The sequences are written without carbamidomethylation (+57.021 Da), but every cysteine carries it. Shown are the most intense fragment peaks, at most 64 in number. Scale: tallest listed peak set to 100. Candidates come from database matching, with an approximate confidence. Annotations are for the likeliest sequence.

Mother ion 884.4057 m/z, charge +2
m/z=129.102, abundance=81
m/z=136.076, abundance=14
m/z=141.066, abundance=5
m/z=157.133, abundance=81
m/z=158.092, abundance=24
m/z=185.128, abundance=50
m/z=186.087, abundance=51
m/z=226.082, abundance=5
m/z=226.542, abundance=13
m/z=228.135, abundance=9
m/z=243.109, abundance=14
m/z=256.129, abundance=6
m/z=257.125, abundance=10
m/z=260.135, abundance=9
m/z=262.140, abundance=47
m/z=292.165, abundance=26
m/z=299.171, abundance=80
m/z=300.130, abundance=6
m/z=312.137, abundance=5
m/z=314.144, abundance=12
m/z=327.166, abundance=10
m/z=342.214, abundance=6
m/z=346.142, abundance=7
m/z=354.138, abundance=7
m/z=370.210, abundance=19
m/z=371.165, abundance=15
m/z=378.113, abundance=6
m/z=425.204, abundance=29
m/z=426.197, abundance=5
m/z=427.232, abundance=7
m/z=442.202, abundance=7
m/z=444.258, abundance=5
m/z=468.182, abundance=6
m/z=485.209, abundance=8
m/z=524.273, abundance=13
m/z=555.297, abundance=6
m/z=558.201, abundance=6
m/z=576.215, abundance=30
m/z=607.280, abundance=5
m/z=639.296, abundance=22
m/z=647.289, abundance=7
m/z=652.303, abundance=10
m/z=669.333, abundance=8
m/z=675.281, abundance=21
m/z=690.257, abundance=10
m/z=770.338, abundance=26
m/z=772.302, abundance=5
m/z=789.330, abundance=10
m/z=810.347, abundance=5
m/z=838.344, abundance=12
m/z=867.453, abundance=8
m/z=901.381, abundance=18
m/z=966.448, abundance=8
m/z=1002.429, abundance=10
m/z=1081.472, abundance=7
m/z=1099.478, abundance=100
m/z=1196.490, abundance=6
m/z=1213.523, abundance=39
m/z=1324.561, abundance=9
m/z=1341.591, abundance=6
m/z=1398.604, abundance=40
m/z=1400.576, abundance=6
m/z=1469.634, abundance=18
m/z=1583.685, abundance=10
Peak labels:
136.08,immonium Y
157.13,a2
158.09,int NA-CO
185.13,b2
186.09,int NA
228.14,int IN
243.11,int QN
257.13,int AGQ
262.14,y2
292.17,int YK
299.17,b3
300.13,int GQN
342.21,a4
346.14,int MDV
370.21,b4
371.17,int NAGQ
378.11,int MMD
425.20,y3
427.23,b5
524.27,y4
555.30,b6
576.22,int PTMMD
639.30,y5
652.30,b7-NH3
669.33,b7
675.28,int PTMMDV
770.34,y6
901.38,y7
1002.43,y8
1081.47,y9-H2O
1099.48,y9
1196.49,y10-NH3
1213.52,y10
1324.56,y11-NH3
1341.59,y11
1398.60,y12
1469.63,y13
1583.69,y14
Possible peptides:
- AINAGQNPTMMDVYKD (confidence 99%)
Modifications: none; Calculated mass: 1766.7968 Da; Bond coverage: 13 of 15; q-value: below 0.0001; Source protein: Carbohydrate ABC transporter substrate-binding protein, CUT1 family (Ferpe_0504, H9UAU9); Measured neutral mass: 1766.797 Da; Residues the ladder does not order: A1-I2, K15-D16

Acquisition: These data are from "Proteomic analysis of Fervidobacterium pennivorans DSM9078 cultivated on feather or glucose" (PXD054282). Sample: Fervidobacterium pennivorans DSM 9078. Recorded for this sample: strain: DSM 9078; genome: CP003260. Digestion protease: trypsin. Instrument for these spectra: Orbitrap Exploris 480.